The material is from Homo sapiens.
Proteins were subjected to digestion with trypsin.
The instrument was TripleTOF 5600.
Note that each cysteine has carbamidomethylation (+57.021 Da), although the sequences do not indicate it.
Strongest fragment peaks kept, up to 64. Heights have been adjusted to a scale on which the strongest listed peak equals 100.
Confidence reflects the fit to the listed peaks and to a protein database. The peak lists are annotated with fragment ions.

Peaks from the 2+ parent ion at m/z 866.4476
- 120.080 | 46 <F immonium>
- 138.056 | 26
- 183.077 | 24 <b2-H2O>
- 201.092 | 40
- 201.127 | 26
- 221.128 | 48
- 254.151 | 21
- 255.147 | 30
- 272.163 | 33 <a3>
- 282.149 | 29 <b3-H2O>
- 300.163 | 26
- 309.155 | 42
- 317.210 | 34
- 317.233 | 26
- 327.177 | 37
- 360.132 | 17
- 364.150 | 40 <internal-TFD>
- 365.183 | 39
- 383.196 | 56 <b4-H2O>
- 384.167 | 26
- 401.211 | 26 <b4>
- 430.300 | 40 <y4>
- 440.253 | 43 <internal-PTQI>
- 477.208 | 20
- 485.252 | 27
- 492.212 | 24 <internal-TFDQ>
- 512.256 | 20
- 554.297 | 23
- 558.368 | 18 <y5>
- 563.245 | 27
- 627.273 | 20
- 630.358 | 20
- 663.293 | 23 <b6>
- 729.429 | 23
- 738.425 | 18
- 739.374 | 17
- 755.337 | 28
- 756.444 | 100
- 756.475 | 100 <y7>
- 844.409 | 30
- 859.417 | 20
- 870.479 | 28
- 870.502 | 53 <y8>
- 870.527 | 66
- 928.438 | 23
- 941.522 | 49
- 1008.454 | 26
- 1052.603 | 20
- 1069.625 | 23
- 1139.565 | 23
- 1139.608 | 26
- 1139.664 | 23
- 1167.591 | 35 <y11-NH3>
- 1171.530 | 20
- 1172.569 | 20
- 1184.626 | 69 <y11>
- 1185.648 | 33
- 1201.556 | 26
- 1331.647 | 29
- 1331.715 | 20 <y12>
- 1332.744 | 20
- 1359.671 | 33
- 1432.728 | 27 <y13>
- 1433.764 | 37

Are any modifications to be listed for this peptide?
No modifications to list.

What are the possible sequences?
EAVTFDQANPTQILGK 0.99

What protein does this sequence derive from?
Phospholipase A-2-activating protein (PLAA, Q9Y263), residues 539 to 554.

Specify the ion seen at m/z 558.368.
The peak at m/z 558.368 comes from y5, that is, the last 5 residues (QILGK), charge 1+.